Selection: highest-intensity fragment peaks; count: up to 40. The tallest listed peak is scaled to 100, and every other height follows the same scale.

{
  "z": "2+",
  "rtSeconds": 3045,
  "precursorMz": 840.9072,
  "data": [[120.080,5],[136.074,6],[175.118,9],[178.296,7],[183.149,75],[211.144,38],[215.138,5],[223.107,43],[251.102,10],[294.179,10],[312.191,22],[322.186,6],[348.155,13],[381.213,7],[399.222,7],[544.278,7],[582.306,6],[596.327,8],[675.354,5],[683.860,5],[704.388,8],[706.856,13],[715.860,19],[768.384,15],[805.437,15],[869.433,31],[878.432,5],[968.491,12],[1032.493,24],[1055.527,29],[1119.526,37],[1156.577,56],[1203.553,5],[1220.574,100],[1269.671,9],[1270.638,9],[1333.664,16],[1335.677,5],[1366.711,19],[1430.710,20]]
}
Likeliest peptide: SYPITSYTWM[Oxidation]IFR - 99%
Modifications: oxidation on M10
Chemical formula: C80H113N17O21S
Theoretical neutral mass: 1679.8018 Da
Bonds covered: 10 of 12
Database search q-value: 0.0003
Order not shown by the fragments: S1-Y2, M10-I11
Matched peaks:
175.118 → y1
322.186 → y2
582.306 → y4
768.384 → y5
869.433 → y6
1032.493 → y7
1119.526 → y8
1220.574 → y9
1333.664 → y10
1430.710 → y11
715.860 → y11^2
251.102 → b2
348.155 → b3
704.388 → y5-CH4SO
805.437 → y6-CH4SO
968.491 → y7-CH4SO
1055.527 → y8-CH4SO
1156.577 → y9-CH4SO
1203.553 → y9-NH3
1366.711 → y11-CH4SO
683.860 → y11-CH4SO^2
706.856 → y11-H2O^2
544.278 → b5-H2O
223.107 → a2
183.149 → int. PI-CO
211.144 → int. PI
215.138 → int. IT
294.179 → int. PIT-H2O
312.191 → int. PIT
399.222 → int. PITS
120.080 → Imm-F
136.074 → Imm-Y

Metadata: Cleavage enzyme: trypsin. The instrument was LTQ Orbitrap Elite, and the fragmentation method was HCD.